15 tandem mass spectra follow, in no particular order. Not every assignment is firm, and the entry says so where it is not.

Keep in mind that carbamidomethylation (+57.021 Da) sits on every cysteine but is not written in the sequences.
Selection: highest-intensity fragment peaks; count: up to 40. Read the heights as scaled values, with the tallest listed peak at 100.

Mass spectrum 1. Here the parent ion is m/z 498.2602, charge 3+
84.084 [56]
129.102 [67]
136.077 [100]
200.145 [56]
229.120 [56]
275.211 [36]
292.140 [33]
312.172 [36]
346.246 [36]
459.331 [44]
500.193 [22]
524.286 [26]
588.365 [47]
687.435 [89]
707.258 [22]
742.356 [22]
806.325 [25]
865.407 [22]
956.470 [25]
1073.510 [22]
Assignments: 136.08 is Y immonium, 687.44 is y6, 129.10 is y1-18, 588.37 is y5, 459.33 is y4, 275.21 is y2, 346.25 is y3, 806.33 is b7, 707.26 is b6
Proposed peptides: {"YQDGDQVVEIAKK": 0.98}
Precursor mass error: +1.2 ppm; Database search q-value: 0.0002

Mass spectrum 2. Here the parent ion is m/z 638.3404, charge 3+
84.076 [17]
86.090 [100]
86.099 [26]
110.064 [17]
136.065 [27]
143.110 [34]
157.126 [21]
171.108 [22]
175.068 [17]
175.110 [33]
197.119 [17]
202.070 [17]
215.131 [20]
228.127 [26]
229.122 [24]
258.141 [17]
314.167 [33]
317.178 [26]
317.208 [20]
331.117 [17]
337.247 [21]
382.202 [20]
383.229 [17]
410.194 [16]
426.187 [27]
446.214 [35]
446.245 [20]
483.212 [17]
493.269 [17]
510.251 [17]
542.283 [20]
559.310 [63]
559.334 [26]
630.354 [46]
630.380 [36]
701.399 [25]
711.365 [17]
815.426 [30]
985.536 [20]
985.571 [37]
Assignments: 559.31 is y5, 630.35 is y6, 314.17 is int AIE, 815.43 is y8, 86.10 is L/I immonium, 701.40 is y7, 171.11 is b2, 542.28 is y5-17, 985.54 is y10, 446.25 is y4, 258.14 is b3, 493.27 is y10^2+, 483.21 is b5-18
Proposed peptides: {"GISDQSNLLGLNAAIEAAR": 0.90}
Precursor mass error: -1.1 ppm; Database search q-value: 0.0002

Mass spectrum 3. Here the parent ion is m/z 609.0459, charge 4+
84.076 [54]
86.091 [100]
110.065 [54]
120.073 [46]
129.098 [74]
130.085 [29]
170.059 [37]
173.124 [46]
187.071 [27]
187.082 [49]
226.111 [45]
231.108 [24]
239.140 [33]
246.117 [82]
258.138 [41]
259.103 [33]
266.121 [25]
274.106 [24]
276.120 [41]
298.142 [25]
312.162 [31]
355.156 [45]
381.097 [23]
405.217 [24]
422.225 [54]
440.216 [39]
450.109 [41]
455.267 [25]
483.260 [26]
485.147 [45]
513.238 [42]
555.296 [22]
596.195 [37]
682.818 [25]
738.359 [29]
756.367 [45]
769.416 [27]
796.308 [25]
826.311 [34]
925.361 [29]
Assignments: 756.37 is b6, 130.09 is y1-17, 738.36 is b6-18, 769.42 is y6, 682.82 is y10^2+, 405.22 is y3-17
Proposed peptides: {"SWKPQELSISY(ph)HQFTVFQK": 0.45, "SWKPQELS(ph)ISYHQFTVFQK": 0.10}

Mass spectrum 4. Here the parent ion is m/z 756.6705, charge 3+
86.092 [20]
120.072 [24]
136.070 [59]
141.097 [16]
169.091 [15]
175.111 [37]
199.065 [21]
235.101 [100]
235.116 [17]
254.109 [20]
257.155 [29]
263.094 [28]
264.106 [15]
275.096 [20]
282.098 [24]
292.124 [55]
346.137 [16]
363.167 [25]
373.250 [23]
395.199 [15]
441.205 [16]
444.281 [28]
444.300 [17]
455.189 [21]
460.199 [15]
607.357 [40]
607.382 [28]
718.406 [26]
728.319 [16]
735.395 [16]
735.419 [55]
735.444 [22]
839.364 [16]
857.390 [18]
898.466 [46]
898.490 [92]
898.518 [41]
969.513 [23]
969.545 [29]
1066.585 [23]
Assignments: 898.49 is y7, 735.42 is y6, 607.36 is y5, 718.41 is y6-17, 363.17 is int AYQ, 969.51 is y8, 1066.59 is y9, 373.25 is y3, 444.30 is y4
Proposed peptides: {"DFAT(ph)SELEDNPAYQYAVVR": 0.45, "DFATS(ph)ELEDNPAYQYAVVR": 0.40}

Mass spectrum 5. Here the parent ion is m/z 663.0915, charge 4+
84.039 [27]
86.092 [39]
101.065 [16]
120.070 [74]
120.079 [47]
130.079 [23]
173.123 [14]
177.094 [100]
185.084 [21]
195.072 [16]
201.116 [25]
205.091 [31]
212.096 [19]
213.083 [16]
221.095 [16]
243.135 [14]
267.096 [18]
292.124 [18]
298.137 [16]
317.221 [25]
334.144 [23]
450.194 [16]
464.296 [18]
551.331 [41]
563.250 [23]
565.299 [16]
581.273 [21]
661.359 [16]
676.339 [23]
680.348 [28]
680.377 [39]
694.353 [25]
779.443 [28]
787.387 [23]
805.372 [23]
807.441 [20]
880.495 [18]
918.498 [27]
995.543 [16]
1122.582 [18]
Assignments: 120.08 is F immonium, 551.33 is y5, 680.38 is y6, 779.44 is y7, 317.22 is y3, 334.14 is b3, 1122.58 is b11-18, 464.30 is y4, 880.50 is y8
Proposed peptides: {"GFEIIEHGGSLIQTTADTVESFGIK": 0.60}

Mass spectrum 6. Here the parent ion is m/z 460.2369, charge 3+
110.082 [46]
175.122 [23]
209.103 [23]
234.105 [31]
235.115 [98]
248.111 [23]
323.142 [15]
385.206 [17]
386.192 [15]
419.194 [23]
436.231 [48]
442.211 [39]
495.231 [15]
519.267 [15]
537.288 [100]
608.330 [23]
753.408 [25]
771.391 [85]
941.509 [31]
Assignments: 537.29 is y4, 771.39 is y6, 436.23 is y3, 941.51 is y8, 209.10 is int AH, 386.19 is y6^2+, 495.23 is b6, 519.27 is y4-18
Proposed peptides: {"TAGAHGIPHTFNR": 0.90}
Precursor mass error: -0.9 ppm; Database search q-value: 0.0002

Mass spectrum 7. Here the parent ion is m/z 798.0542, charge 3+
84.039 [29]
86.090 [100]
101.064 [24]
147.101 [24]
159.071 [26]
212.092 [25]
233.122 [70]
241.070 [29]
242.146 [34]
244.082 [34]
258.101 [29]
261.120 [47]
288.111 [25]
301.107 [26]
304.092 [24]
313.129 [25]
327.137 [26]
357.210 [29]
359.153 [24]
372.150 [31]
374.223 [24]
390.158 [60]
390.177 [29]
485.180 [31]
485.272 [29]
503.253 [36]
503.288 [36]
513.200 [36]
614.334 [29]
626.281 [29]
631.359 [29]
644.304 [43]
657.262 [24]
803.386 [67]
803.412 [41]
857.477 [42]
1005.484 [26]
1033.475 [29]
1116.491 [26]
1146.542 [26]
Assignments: 803.39 is y7, 644.30 is b7, 503.25 is int LPYE, 503.29 is y4, 513.20 is b6-18, 485.27 is y4-18, 631.36 is y5, 1033.48 is b10, 357.21 is y3-17, 626.28 is b7-18, 1005.48 is y9, 1116.49 is y10-17, 1146.54 is b11, 359.15 is b4
Proposed peptides: {"TGEAGDLPYEILQAMGDQENIK": 0.60}

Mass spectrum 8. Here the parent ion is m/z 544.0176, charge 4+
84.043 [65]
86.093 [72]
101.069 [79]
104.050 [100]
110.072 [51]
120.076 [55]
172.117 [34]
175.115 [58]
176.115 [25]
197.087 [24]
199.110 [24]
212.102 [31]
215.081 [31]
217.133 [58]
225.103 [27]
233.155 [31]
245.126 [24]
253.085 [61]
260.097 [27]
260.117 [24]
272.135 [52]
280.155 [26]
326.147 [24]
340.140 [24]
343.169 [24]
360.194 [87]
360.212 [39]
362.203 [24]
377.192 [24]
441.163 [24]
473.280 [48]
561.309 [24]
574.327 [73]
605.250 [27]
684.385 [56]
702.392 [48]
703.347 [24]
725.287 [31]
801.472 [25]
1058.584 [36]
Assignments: 104.05 is M immonium, 360.19 is y3, 101.07 is a2, 574.33 is y5, 86.09 is L/I immonium, 84.04 is Q-17 immonium, 175.12 is y1, 684.39 is y6-18, 272.14 is y2-17, 110.07 is H immonium, 473.28 is y4, 702.39 is y6, 1058.58 is y9-18, 801.47 is y7, 343.17 is y3-17, 362.20 is int LFT
Proposed peptides: {"GAMLFTSHDHQFVQTIANR": 0.90}
Precursor mass error: -5.6 ppm; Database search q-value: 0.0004

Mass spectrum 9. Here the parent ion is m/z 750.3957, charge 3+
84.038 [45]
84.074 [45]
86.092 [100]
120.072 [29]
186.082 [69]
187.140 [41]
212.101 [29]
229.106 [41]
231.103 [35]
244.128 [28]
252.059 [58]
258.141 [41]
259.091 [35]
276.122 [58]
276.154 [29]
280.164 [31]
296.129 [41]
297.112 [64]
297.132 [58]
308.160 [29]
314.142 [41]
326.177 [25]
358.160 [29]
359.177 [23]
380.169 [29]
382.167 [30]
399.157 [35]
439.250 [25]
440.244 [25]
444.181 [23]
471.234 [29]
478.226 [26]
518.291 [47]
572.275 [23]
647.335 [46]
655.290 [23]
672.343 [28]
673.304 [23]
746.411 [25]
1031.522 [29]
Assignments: 518.29 is y4, 647.34 is y5, 258.14 is y2-18, 296.13 is b3-18, 314.14 is b3, 276.15 is y2, 444.18 is b4-17, 673.30 is b6-17
Proposed peptides: {"QGQFQTLSTGLQTLVEEIEK": 0.60}

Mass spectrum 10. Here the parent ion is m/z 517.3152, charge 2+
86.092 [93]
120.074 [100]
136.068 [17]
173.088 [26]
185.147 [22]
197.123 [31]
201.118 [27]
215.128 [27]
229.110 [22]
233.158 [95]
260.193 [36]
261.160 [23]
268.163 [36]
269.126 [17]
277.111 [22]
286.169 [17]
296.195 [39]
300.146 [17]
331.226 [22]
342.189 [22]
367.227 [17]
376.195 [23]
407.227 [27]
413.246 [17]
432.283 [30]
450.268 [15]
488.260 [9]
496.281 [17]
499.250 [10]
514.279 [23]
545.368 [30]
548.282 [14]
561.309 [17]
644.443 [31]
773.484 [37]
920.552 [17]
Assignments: 773.48 is y7, 260.19 is y2, 644.44 is y6, 545.37 is y5, 432.28 is y4, 261.16 is b2, 920.55 is y8
Proposed peptides: {"LFEVITALK": 0.99}
Precursor mass error: -5.9 ppm; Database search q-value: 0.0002

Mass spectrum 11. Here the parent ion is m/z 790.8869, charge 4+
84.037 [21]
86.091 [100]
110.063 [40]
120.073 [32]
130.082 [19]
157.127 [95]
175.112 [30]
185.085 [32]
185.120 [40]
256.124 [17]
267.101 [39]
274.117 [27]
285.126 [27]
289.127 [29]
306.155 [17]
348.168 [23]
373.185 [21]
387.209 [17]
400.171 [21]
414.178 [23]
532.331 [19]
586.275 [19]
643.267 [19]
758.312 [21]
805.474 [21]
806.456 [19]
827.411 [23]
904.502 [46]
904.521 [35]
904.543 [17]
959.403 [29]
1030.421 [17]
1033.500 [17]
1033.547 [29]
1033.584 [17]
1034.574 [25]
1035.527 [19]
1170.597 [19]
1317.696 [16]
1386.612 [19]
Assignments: 904.50 is y7, 289.13 is y2-17, 1033.55 is y8, 532.33 is y4, 1170.60 is y9, 306.16 is y2, 1317.70 is y10
Proposed peptides: {"AITTASNDQDRQDAIQDFHEVCLILMR": 0.60}

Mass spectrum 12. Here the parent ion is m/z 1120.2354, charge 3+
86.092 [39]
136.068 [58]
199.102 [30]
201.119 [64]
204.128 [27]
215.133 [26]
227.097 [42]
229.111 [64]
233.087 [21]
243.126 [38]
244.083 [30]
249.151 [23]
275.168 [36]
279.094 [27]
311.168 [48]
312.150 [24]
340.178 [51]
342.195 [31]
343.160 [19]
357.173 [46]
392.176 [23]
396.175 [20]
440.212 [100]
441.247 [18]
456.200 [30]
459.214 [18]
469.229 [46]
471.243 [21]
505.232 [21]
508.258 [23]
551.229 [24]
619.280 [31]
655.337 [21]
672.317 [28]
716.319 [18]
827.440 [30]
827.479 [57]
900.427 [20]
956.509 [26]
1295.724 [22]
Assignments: 827.48 is y8, 275.17 is y3, 956.51 is y9, 471.24 is b4, 655.34 is b6-18, 900.43 is b9-18
Proposed peptides: {"DIIETTSGTIDYVELYSYPELEPVNEIAGK": 0.60}

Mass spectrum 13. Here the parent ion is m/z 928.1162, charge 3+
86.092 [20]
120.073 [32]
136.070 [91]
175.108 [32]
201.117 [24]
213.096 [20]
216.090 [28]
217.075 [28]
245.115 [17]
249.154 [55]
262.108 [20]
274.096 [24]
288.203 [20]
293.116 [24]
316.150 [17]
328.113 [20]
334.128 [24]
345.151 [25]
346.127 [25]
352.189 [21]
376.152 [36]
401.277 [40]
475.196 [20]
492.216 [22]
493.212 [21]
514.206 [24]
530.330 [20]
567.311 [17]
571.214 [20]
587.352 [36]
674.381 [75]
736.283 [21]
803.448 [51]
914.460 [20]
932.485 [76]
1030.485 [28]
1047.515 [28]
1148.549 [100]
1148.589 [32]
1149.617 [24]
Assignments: 1148.55 is y10, 932.49 is y8, 674.38 is y6, 587.35 is y5, 1030.49 is y9-17, 1047.52 is y9, 346.13 is int TDE, 288.20 is y2, 328.11 is int TDE-18, 530.33 is y4, 914.46 is y8-18, 316.15 is int VTD
Proposed peptides: {"YLTNEFGGFIYETVTDEESGELIR": 0.90}
Precursor mass error: +8.9 ppm; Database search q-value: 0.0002

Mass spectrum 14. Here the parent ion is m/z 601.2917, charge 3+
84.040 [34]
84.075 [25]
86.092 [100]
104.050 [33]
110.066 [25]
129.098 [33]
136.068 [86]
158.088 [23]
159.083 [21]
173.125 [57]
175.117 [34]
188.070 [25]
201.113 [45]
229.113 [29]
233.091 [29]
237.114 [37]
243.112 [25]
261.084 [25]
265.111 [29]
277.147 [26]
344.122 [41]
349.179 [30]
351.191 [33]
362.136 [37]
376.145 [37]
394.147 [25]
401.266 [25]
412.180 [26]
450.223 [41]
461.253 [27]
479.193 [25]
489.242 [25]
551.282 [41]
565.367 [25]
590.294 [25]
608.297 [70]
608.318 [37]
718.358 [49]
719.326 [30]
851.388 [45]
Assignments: 608.30 is y6, 718.36 is y7-18, 851.39 is y8, 551.28 is y5, 344.12 is b3-18, 450.22 is y4, 362.14 is b3, 175.12 is y1, 104.05 is M immonium, 349.18 is y3, 719.33 is y7-17, 233.09 is a2, 261.08 is b2, 590.29 is y6-18
Proposed peptides: {"METYILSLDQGTTSSR": 0.90}
Precursor mass error: -1.7 ppm; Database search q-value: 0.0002

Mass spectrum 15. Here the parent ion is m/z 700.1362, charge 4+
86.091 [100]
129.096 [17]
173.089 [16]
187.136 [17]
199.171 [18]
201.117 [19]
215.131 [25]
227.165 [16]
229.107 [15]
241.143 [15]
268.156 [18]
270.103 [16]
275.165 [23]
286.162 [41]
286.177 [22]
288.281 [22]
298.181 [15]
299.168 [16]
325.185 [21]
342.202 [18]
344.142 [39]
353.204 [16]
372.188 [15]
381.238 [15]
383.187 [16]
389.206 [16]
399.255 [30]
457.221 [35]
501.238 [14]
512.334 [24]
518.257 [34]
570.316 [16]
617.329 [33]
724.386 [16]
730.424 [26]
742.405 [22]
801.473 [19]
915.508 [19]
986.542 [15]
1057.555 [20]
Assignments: 518.26 is y5, 617.33 is y6, 399.26 is b4, 512.33 is b5, 286.18 is b3, 742.41 is b7, 1057.56 is y11, 342.20 is int LID, 173.09 is b2, 724.39 is b7-18, 986.54 is y10, 372.19 is y4-17, 501.24 is y5-17
Proposed peptides: {"TAILIDDIIDTAGTITLAANALVENGAK": 0.90}
Precursor mass error: +1.3 ppm; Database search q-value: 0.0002

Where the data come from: Species: Bacillus subtilis. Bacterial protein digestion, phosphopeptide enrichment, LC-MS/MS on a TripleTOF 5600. Recorded for this sample: extract: phosphopeptide enrichment. Enzyme used for proteolysis: trypsin. MS used: TripleTOF 5600.